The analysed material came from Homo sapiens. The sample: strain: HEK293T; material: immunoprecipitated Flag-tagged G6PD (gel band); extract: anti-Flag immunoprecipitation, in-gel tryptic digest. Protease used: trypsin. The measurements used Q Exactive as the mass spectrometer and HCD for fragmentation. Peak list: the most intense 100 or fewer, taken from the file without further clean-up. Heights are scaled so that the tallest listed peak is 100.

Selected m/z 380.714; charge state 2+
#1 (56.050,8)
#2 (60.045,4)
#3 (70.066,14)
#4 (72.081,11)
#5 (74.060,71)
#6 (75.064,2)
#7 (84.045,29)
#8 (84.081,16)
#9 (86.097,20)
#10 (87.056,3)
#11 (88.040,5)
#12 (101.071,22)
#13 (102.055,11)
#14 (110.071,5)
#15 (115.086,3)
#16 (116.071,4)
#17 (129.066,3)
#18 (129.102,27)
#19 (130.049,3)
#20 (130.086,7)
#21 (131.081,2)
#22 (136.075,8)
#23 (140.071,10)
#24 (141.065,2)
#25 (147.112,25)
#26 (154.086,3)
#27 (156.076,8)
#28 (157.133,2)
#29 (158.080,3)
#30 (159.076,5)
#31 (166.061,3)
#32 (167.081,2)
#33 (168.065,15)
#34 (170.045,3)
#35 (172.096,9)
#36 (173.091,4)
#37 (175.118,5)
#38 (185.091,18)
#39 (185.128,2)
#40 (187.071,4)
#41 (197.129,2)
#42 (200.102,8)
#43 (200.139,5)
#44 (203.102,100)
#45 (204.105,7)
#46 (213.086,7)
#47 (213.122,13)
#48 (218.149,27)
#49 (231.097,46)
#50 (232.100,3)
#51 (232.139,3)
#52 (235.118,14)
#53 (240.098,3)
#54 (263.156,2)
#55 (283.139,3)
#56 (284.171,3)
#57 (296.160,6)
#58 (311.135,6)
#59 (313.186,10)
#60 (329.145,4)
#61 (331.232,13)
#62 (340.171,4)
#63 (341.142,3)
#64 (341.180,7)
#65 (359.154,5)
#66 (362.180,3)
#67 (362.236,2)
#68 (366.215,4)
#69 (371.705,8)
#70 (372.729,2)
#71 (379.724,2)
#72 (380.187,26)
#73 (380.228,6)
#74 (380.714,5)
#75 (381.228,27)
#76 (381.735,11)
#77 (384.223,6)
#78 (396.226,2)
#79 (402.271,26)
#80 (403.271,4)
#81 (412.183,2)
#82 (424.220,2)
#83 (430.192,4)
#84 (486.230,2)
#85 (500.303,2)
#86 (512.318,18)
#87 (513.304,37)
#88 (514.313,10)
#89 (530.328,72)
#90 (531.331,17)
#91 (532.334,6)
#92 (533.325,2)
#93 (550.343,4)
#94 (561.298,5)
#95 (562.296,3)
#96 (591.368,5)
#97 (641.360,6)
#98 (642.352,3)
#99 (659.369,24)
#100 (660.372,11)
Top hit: TEQALAK
Estimated probability: 0.99
Modified residues: none | Elemental formula: C32H57N9O12 | Theoretical neutral mass: 759.4127 Da | Cleavages seen: 6 of 6 | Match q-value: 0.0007 | From protein: Extracellular glycoprotein lacritin (LACRT, Q9GZZ8) | Protein positions: 95-101 | Taxon: Homo sapiens | Specificity: one end was not made by the enzyme | Residues the ladder does not order: none
Identified fragments:
a2+: 203.102
y5+: 530.328
a1+: 74.060
b2+: 231.097
y5-NH3+: 513.304
imm. E-H2O: 84.045
y2+: 218.149
y1-H2O+: 129.102
y4+: 402.271
y1+: 147.112
y6+: 659.369
imm. Q: 101.071
imm. L/I: 86.097
y5+ isotope: 531.331
imm. K-NH3: 84.081
y3+: 331.232
y6+ isotope: 660.372
imm. E: 102.055
int QAL: 313.186
p-H2O++: 371.705
int QA: 200.102
b2-H2O+: 213.086
y1-NH3+: 130.086
a2+ isotope: 204.105
y5+ 2nd isotope: 532.334
y6-H2O+: 641.360
int EQA-H2O: 311.135
int QALA: 384.223
p++: 380.714
y2-H2O+: 200.139
b3+: 359.154
y4+ isotope: 403.271
b4+: 430.192
int EQA: 329.145
b2+ isotope: 232.100
b3-H2O+: 341.142
int AL-CO: 157.133
a1+ isotope: 75.064
int AL: 185.128
b4-H2O+: 412.183